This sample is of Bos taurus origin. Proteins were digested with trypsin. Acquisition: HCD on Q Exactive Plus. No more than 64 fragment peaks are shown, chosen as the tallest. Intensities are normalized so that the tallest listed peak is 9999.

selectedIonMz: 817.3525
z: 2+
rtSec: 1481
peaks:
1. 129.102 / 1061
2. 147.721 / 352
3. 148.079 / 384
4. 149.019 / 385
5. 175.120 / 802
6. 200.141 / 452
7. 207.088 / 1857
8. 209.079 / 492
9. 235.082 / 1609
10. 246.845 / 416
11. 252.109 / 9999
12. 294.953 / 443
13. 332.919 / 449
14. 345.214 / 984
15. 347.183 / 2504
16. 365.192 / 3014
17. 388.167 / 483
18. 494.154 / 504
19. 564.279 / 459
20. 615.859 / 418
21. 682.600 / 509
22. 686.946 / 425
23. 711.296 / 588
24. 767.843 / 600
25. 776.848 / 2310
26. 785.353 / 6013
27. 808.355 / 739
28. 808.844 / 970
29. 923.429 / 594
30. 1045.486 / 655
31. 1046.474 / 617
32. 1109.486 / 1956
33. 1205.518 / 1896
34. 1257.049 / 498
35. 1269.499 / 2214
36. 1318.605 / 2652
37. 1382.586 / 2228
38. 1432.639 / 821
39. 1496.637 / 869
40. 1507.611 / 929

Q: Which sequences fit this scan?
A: HNLC[Carbamidomethyl]GETEEEM[Oxidation]IR, probability 99%

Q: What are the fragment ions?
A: 252.109: b2, 785.353: precursor-64(2+), 365.192: b3, 347.183: b3-18, 1382.586: y11, 1269.499: y10, 1109.486: y9, 235.082: b2-17, 808.844: precursor-17(2+), 1496.637: y12, 1432.639: y12-64, 175.120: y1, 808.355: precursor-18(2+), 1045.486: y9-64, 923.429: y7, 711.296: b6, 388.167: internal-NLC[Carbamidomethyl], 564.279: y4

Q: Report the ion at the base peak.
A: The ion b2 gives the peak at m/z 252.109; it corresponds to the first 2 residues (HN), charge 1+.